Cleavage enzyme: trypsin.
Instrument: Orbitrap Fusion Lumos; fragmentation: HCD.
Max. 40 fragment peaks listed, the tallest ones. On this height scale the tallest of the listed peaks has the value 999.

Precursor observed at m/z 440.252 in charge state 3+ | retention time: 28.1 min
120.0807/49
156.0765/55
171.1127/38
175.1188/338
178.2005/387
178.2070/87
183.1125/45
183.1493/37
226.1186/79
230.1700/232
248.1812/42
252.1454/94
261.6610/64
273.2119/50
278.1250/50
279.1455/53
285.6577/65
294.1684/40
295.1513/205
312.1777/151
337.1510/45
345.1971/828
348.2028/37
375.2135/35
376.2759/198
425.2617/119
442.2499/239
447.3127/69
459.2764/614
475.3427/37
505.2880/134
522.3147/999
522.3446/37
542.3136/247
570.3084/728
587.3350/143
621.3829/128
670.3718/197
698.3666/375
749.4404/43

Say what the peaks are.
- y1, 175.12
- int(PQ), 226.12
- tag ion, 230.17
- y4^2+, 261.66
- y2-H2O, 294.17
- y2-NH3, 295.15
- y2, 312.18
- b1, 345.20
- int(PIH), 348.20
- y3, 425.26
- b2, 442.25
- y4-NH3, 505.29
- y4, 522.31
- a3, 542.31
- b3, 570.31
- y5, 621.38
- a4, 670.37
- b4, 698.37
- y6, 749.44

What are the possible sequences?
[TMT6plex]-DPQQVPIHR - almost certain, 99%

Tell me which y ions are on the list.
y1, y2, y3, y4, y5 and y6.

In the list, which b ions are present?
b1, b2, b3 and b4.

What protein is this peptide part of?
3'-5' exoribonuclease HELZ2 (Helz2, E9QAM5), residues 1466 to 1474 (not unique: other genes encoding it, 1).